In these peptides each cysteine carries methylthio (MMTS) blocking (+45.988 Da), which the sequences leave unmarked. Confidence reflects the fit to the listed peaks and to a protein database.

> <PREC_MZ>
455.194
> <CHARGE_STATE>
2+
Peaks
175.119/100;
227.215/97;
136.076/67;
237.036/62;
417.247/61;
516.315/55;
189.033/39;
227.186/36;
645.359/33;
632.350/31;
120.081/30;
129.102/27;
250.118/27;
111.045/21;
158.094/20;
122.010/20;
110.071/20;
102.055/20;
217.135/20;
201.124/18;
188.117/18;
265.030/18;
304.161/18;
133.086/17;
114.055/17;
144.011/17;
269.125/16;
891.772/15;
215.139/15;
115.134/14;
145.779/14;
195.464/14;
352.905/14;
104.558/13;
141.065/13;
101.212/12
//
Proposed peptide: DCEVIER
Confidence: 0.99
Modified residues: only the fixed ones; Molecular formula: C35H60N10O14S2; Monoisotopic mass: 908.3732 Da; Intensity explained: 37%; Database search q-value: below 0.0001; Residues the ladder does not order: D1-C2
Annotation: y1 (175.12), a2 (237.04), y3 (417.25), y4 (516.32), y5 (645.36), y1-17 (158.09), E immonium (102.06), b2 (265.03), y2 (304.16)

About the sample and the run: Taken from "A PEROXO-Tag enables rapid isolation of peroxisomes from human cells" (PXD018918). The sample was obtained from Homo sapiens. Experimental condition: strain: HEK293T; material: whole-cell lysate; extract: none (whole-cell digest); pool: Control-PEROXO and HA-PEROXO cells combined, high pH fractionated. Digestion was done with trypsin. Tandem mass spectra were obtained on Q Exactive HF-X.